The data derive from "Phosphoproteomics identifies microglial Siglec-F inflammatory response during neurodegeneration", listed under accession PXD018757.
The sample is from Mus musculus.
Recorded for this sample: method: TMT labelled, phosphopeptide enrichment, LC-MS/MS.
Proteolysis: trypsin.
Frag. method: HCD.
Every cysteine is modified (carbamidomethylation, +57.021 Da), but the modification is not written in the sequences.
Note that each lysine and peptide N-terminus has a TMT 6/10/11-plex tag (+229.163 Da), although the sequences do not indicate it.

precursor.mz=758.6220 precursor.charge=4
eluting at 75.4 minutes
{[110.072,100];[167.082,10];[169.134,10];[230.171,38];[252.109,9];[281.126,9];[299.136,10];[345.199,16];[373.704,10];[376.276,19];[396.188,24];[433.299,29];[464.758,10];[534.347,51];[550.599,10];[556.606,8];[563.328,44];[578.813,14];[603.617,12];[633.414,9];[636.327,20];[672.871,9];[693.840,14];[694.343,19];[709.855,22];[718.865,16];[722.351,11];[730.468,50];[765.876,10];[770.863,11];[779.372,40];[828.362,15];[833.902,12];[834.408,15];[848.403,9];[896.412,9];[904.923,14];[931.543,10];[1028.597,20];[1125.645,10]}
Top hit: DGSTRLS[Phospho]LDDDGNHNPPSNPVTGK
How sure: 75%
Other candidates: DGS[Phospho]TRLSLDDDGNHNPPSNPVTGK (confidence 15%); DGST[Phospho]RLSLDDDGNHNPPSNPVTGK (confidence 10%)
These differ only in where the modification sits.
From protein: Bridge-like lipid transfer protein family member 3B (Bltp3b, A2RSJ4)
Taxon: Mus musculus
Assignments for the first candidate: 376.276 y1, 433.299 y2, 534.347 y3, 633.414 y4, 730.468 y5, 931.543 y7, 1028.597 y8, 1125.645 y9, 563.328 y9^2, 848.403 y21^3, 345.199 b1, 373.704 b5^2, 828.362 b13^2, 464.758 b7-H3PO4^2, 578.813 b9-H3PO4^2, 636.327 b10-H3PO4^2, 693.840 b11-H3PO4^2, 722.351 b12-H3PO4^2, 779.372 b13-H3PO4^2, 904.923 b15-H3PO4^2, 252.109 internal-NH, 281.126 internal-PSN-H2O, 299.136 internal-PSN, 396.188 internal-NPPS, 110.072 imm H, 230.171 tag ion, 694.343 b11-H3PO4^2+i